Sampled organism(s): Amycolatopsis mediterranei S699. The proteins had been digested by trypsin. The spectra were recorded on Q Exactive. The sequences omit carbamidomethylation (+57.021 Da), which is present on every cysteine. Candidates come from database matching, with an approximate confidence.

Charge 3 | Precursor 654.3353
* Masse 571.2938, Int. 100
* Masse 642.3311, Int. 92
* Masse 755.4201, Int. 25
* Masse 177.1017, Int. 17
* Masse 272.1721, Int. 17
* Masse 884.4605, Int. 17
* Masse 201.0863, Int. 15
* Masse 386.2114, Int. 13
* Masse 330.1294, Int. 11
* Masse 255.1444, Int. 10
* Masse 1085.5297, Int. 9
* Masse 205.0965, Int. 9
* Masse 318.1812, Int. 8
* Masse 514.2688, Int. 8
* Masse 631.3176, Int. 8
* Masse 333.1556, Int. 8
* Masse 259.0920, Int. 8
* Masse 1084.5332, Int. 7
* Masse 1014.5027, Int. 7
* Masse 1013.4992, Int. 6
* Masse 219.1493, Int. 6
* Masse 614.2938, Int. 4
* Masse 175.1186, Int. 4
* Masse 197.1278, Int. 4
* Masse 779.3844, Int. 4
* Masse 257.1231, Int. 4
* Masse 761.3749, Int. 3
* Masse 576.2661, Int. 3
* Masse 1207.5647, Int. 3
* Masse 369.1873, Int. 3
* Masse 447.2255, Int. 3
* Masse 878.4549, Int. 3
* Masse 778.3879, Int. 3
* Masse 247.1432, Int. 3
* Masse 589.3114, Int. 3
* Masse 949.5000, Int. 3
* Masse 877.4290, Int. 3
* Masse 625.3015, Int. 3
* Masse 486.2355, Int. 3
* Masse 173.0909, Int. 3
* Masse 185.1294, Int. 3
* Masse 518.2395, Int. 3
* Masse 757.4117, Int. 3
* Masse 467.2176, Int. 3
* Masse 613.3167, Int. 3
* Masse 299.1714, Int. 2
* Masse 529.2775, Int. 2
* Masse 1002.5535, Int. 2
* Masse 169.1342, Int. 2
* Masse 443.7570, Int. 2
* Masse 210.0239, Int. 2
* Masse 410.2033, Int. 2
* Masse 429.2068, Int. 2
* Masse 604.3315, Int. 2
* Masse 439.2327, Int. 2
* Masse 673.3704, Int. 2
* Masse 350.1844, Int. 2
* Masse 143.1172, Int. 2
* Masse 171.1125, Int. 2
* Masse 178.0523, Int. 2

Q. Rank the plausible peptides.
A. GFQQGIFVAEEIAGQNPR, 0.99

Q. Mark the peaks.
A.
| m/z | ion |
|---|---|
| 143.12 | internal-GI-CO |
| 171.11 | internal-GI |
| 173.09 | internal-AE-CO |
| 175.12 | y1 |
| 177.10 | a2 |
| 185.13 | internal-IA |
| 201.09 | internal-AE |
| 205.10 | b2 |
| 219.15 | internal-FV-CO |
| 247.14 | internal-FV |
| 255.14 | y2-NH3 |
| 257.12 | internal-QQ |
| 259.09 | internal-EE |
| 272.17 | y2 |
| 299.17 | internal-QGI |
| 318.18 | internal-GIF |
| 330.13 | internal-AEE |
| 333.16 | b3 |
| 369.19 | y3-NH3 |
| 386.21 | y3 |
| 447.23 | internal-FVAE |
| 514.27 | y4 |
| 518.24 | b5 |
| 571.29 | y5 |
| 613.32 | b6-H2O |
| 614.29 | b6-NH3 |
| 625.30 | y6-NH3 |
| 631.32 | b6 |
| 642.33 | y6 |
| 755.42 | y7 |
| 778.39 | b7 |
| 884.46 | y8 |
| 1013.50 | y9 |
| 1014.50 | y9 isotope |
| 1084.53 | y10 |
| 1085.53 | y10 isotope |

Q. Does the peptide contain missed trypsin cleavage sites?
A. No.

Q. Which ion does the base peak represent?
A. It is y5 at m/z 571.2938: the last 5 residues (GQNPR), charge 1+.

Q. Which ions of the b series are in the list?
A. b2, b3, b5, b6 and b7.

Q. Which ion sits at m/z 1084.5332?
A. What appears at m/z 1084.5332 is y10, namely the last 10 residues (AEEIAGQNPR), charge 1+.